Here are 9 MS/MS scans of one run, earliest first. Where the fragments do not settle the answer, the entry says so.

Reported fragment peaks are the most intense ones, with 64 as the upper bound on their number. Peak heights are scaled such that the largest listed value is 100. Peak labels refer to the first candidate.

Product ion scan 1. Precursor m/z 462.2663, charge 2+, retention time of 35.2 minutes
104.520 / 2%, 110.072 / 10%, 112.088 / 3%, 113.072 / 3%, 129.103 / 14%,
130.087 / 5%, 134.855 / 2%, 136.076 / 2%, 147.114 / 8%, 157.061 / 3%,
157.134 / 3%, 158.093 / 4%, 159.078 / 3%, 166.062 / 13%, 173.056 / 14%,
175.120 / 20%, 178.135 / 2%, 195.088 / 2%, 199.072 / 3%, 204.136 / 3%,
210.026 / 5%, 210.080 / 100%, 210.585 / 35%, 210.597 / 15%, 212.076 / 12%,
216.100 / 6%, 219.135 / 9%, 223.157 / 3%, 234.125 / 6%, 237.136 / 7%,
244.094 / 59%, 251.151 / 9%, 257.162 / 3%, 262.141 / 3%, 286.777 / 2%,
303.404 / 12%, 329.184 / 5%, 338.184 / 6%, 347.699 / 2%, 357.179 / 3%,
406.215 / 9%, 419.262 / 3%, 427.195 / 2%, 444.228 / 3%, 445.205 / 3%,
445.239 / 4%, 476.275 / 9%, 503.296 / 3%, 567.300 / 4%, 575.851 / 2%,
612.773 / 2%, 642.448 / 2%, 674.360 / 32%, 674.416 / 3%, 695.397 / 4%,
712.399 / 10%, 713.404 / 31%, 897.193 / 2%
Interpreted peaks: no assignments
Peptide: unknown

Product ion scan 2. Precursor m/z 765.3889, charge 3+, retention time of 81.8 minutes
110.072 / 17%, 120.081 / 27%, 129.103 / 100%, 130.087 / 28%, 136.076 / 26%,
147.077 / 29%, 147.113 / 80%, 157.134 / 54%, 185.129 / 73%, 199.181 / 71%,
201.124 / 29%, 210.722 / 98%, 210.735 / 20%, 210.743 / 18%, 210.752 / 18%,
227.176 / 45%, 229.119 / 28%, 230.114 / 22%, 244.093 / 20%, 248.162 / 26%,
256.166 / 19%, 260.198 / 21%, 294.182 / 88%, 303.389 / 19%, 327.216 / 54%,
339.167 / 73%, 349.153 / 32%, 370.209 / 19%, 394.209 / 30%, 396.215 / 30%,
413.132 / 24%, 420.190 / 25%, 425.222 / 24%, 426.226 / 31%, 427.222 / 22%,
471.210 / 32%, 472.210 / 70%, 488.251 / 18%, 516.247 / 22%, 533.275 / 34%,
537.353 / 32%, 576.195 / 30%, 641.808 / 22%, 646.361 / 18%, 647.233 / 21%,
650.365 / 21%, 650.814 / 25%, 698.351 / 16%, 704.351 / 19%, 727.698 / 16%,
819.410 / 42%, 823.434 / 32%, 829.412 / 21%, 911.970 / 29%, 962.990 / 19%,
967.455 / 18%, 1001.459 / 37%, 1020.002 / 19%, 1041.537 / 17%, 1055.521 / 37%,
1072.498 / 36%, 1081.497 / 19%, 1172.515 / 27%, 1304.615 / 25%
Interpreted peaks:
m/z 147.113: y1 +K
m/z 248.162: y2 +T
m/z 698.351: y12^2+
m/z 819.410: y15^2+ +GGQ
m/z 911.970: y17^2+ +GK
m/z 1020.002: y19^2+ +DT
m/z 1055.521: y20^2+ +A
m/z 727.698: y21^3+ +A
m/z 185.129: b2 +LA
m/z 256.166: b3 +A
m/z 967.455: b19^2+
m/z 129.103: y1-H2O
m/z 130.087: y1-NH3
m/z 394.209: y7-H2O^2+
m/z 157.134: a2
m/z 120.081: Imm-F
Peptide: LAADTGKGGQREFTGLGNC[+57.0215]LTK (highly likely)

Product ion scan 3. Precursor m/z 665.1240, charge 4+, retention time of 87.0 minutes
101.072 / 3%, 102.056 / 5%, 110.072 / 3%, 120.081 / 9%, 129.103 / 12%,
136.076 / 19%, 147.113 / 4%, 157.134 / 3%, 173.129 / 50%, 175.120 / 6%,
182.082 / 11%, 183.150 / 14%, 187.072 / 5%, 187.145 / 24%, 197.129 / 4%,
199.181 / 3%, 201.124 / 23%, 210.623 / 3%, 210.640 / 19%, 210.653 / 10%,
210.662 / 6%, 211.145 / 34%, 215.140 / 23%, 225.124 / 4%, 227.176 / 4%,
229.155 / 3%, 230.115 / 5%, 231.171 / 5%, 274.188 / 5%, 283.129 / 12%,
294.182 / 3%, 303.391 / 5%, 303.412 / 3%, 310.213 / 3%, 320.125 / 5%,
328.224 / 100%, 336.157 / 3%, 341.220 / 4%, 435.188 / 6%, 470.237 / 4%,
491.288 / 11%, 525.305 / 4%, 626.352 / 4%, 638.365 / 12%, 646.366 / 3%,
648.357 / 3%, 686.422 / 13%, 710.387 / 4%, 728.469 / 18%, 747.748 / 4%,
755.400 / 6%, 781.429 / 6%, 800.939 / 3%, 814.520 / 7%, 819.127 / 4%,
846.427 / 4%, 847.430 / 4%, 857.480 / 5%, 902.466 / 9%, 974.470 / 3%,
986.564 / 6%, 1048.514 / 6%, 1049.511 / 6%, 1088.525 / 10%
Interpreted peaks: no assignments
Peptide: no peptide assigned

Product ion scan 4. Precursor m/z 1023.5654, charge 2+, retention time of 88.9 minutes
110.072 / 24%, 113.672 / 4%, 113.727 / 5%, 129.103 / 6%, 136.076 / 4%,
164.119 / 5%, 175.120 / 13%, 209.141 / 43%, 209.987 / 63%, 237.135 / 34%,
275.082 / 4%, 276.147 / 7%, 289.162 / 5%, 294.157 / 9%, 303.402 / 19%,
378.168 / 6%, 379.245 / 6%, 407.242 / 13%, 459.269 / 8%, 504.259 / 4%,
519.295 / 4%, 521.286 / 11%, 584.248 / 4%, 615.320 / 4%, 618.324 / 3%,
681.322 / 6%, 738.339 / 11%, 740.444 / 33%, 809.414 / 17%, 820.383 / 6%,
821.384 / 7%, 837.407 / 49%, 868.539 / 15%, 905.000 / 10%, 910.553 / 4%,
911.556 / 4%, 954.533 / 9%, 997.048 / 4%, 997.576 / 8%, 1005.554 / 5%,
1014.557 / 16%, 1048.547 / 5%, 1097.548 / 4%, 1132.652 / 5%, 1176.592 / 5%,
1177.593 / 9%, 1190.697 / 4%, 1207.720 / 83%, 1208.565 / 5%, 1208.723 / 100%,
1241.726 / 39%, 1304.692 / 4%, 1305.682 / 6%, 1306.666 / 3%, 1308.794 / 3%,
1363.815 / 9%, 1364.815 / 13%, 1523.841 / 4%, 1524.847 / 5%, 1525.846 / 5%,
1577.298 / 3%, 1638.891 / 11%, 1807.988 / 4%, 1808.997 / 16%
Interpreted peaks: no assignments
Peptide: not identified
Part of the spectrum fits: HVGLNC[+57.0215]GVPIEKPALGINR, charge 2, m/z 1022.56; its peaks: y1 175.120, b2 237.135, y2 289.162, b3 294.157, b4 407.242, y4 459.269, b5 521.286, b7 738.339, y7 740.444, b8 837.407, y8 868.539, y9 997.576, y11 1207.720, y13 1363.815, y14 1523.841, y17 1807.988

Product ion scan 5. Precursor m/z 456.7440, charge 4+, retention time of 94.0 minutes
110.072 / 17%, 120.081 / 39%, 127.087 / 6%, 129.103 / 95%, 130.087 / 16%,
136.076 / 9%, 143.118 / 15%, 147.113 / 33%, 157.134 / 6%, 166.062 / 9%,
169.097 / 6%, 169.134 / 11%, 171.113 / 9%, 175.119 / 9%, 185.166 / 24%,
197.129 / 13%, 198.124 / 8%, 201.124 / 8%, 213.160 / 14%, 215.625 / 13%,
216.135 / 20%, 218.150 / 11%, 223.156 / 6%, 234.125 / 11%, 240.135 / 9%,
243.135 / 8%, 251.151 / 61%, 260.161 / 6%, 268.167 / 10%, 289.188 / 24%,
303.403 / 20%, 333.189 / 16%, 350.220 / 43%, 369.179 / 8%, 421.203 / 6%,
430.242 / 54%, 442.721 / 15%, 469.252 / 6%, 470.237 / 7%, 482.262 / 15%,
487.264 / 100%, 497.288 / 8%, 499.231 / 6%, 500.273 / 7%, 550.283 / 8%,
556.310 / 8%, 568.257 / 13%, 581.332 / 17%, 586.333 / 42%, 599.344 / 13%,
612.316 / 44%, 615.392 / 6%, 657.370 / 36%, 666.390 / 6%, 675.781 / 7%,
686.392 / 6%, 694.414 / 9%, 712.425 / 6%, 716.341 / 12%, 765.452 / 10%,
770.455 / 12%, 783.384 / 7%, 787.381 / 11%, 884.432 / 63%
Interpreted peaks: no assignments
Peptide: no peptide assigned

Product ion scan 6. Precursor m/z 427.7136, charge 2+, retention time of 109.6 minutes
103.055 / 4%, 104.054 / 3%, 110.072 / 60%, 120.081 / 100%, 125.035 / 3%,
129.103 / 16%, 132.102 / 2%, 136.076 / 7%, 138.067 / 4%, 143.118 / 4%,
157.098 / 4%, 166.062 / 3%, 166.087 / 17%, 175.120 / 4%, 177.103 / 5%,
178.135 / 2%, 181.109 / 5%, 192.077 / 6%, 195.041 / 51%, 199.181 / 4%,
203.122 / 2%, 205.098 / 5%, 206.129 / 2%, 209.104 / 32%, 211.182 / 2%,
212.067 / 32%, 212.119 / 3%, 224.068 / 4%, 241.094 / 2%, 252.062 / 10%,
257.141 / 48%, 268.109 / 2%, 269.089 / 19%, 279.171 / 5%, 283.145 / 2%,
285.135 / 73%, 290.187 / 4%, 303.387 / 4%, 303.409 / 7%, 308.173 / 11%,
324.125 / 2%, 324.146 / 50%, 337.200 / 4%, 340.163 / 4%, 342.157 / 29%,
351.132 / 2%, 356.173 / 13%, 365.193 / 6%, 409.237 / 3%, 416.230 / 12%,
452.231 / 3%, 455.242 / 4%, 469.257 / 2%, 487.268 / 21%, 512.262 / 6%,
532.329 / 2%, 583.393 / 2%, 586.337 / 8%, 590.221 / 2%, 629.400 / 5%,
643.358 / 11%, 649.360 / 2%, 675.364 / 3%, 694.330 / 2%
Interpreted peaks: no assignments
Peptide: not identified

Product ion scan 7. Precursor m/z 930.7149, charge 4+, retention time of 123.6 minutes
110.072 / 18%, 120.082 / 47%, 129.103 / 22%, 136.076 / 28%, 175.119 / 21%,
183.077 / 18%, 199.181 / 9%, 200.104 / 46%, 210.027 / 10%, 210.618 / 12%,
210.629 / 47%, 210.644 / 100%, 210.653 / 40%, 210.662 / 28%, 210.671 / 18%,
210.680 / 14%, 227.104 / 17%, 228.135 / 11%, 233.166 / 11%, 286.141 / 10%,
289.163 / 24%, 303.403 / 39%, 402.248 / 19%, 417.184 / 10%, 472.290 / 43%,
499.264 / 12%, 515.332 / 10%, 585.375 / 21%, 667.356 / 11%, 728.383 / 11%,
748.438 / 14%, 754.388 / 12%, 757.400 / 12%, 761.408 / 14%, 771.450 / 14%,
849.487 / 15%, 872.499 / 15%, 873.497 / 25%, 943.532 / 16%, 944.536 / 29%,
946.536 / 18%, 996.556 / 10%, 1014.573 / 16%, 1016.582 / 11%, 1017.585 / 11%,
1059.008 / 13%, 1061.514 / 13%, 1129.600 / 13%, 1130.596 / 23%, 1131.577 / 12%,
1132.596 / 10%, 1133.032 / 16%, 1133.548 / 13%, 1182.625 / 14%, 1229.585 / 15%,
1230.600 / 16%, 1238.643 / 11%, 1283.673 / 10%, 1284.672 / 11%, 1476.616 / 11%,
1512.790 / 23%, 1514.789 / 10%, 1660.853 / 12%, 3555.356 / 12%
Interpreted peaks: no assignments
Peptide: not identified

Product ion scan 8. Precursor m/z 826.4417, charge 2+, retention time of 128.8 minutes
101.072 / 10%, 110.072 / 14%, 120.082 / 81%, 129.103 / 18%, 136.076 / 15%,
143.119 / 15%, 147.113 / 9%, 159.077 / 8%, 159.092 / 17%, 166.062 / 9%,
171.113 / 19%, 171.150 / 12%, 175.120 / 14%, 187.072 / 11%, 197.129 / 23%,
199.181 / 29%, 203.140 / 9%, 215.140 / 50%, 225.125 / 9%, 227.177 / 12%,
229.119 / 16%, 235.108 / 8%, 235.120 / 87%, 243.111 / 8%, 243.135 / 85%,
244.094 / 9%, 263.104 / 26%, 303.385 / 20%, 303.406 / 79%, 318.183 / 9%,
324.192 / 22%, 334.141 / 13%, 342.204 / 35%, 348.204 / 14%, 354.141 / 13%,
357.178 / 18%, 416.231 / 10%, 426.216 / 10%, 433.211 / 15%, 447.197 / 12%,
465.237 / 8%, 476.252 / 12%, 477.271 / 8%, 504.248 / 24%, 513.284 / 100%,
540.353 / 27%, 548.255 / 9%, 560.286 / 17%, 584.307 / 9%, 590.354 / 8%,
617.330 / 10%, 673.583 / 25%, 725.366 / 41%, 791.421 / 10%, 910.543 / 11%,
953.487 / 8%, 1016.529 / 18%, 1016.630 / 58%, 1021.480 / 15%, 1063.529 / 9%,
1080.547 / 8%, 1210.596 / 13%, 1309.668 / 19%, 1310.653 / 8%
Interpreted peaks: no assignments
Peptide: no confident match

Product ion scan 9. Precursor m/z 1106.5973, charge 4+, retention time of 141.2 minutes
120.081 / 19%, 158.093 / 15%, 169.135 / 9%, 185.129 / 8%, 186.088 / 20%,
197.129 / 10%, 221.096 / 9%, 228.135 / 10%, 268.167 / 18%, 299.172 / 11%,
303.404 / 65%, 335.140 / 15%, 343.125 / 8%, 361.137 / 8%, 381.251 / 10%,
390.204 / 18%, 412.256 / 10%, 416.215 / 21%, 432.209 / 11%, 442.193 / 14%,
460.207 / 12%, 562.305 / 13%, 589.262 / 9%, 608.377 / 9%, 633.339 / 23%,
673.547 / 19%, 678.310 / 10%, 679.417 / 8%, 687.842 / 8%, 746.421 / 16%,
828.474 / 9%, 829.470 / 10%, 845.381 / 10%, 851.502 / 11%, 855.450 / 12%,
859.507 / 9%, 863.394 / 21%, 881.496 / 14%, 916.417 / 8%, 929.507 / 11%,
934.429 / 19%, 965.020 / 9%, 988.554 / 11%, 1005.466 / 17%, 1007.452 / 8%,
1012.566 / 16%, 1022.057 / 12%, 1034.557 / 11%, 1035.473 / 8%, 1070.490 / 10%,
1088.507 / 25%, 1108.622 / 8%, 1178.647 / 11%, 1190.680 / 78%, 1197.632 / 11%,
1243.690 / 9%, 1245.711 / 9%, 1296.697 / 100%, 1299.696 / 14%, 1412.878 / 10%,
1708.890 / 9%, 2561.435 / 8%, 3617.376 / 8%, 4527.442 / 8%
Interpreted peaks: no assignments
Peptide: no reliable match

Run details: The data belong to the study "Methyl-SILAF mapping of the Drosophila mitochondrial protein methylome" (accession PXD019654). The sample comes from Drosophila melanogaster. The sample was digested using trypsin. MS2 fragmentation method: HCD.